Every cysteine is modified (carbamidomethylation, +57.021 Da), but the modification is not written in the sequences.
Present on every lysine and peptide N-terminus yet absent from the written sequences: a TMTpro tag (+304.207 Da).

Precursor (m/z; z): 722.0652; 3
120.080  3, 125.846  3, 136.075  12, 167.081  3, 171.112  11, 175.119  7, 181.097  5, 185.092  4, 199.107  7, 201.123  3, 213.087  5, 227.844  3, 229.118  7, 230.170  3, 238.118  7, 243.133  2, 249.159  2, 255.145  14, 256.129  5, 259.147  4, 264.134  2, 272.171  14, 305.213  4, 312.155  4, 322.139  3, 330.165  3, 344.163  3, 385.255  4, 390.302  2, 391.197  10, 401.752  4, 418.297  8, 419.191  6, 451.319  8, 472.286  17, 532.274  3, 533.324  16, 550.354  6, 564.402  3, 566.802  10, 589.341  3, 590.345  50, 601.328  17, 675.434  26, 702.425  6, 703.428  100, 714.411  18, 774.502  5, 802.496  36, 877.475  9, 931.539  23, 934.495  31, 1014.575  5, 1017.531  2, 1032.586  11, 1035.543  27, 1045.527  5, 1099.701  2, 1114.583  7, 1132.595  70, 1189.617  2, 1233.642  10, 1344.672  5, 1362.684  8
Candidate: LDGLVETPTGYIESLPR (99%)
Modified residues: only the fixed ones
Molecular formula: C91[13C]7H159N21[15N]2O31
Theoretical neutral mass: 2163.1748 Da
Matched intensity: 88%
Backbone bonds with an ion: 16 of 16
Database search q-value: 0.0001
Species: Homo sapiens
Precursor neutral mass: 2163.174 Da
Peaks accounted for:
immonium Y	136.075
internal GL	171.112
y1	175.119
internal TP-H2O	181.097
internal TP	199.107
internal SL	201.123
internal VE	229.118
internal PTG-H2O	238.118
internal IE	243.133
y2-NH3	255.145
internal PTG	256.129
y2	272.171
whole tag	305.213
internal VET-H2O	312.155
internal TGY	322.139
internal VET	330.165
y3	385.255
a1	390.302
b1	418.297
internal PTGY	419.191
y4	472.286
internal PTGYI	532.274
b2	533.324
y10^2+	566.802
b3	590.345
y5	601.328
a4	675.434
b4	703.428
y6	714.411
a5	774.502
b5	802.496
y7	877.475
b6	931.539
y8	934.495
b7-H2O	1014.575
y9-H2O	1017.531
b7	1032.586
y9	1035.543
y10-H2O	1114.583
y10	1132.595
y11	1233.642
y12-H2O	1344.672
y12	1362.684

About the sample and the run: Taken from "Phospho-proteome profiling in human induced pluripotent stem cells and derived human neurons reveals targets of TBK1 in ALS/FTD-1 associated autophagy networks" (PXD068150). Sample organism: Homo sapiens. Sample conditions: method: TMTpro 18-plex, Orbitrap HCD MS2. Digestion enzyme: trypsin. The experiment used HCD for fragmentation.